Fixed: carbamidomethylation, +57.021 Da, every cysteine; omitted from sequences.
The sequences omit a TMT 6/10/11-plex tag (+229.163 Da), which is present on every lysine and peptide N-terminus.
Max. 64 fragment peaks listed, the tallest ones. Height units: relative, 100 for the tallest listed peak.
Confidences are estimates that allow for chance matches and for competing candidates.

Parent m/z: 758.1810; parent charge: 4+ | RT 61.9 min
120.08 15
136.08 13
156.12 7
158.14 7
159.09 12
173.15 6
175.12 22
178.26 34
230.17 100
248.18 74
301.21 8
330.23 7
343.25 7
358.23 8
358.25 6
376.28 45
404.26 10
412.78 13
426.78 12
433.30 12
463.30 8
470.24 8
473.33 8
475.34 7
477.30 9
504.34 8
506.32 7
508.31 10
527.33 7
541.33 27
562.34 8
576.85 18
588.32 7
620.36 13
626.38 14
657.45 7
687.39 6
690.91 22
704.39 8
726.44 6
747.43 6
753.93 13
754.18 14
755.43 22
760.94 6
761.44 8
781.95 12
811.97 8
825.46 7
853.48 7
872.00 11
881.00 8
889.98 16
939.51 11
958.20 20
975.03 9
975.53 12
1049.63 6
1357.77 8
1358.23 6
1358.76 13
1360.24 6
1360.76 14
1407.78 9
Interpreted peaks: y1 +R (175.12), y4(2+) +QFK (404.26), y6 +LE (1049.63), y9 +TEQ (1407.78), y9(2+) (704.39), y10(2+) +L (760.94), y11(2+) +E (825.46), y12(2+) +E (889.98), y13(2+) +V (939.51), y14(2+) +A (975.03), b1 +Q (358.23), b2(2+) +K (358.25), b3(2+) +H (426.78), b4(2+) +T (477.30), b5(2+) +Q (541.33), b6(2+) +A (576.85), b7(2+) +V (626.38), b8(2+) +E (690.91), b9(2+) +E (755.43), b10(2+) +L (811.97), b11-H2O(2+) (853.48), a1 (330.23), precursor-NH3(4+) (753.93), immonium F (120.08), whole tag (230.17), precursor-NH3(4+) M+1 (754.18), y10(2+) M+1 (761.44), y14(2+) M+1 (975.53)
Candidate peptides:
  QKHTQAVEELTEQLEQFKR (99%)
Chemical formula: C125[13C]12H224N33[15N]3O40
Precursor error: +1.1 ppm
Share of listed intensity explained: 49%
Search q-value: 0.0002
Neutral mass: 3028.695 Da
Residues whose order the peaks leave open: T11-Q13, L14-E15, Q16-K18

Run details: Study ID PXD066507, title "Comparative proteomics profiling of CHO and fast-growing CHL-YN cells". The sample was sourced from Cricetulus griseus. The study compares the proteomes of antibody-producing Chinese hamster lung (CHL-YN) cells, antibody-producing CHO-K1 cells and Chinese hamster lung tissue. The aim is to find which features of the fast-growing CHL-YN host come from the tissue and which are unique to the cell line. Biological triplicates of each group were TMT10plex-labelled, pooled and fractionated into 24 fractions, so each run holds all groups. Proteolysis: trypsin. MS/MS on Orbitrap Fusion Lumos, fragmentation by HCD.